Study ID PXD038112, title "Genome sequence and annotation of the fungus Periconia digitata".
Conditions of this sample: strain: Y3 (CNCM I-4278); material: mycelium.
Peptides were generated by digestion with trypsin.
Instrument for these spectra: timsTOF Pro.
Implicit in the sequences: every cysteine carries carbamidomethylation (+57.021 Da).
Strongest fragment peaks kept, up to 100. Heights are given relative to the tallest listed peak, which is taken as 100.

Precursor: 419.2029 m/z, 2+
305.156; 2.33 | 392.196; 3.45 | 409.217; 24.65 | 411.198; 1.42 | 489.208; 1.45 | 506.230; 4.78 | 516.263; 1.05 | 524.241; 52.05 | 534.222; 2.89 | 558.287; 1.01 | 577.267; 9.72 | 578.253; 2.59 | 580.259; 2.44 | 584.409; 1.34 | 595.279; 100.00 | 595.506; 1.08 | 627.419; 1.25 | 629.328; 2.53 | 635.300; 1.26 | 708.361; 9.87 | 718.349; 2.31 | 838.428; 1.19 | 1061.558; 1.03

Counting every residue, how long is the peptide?
7 residues long.

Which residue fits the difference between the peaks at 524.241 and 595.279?
Gap: 71.038 | Match: alanine (A) | Residue mass: 71.037

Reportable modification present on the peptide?
No.

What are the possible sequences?
1) ELADSFR, probability 99%

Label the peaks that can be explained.
305.156 y2-NH3 | 392.196 y3-NH3 | 409.217 y3 | 506.230 y4-H2O | 524.241 y4 | 577.267 y5-H2O | 578.253 y5-NH3 | 595.279 y5 | 708.361 y6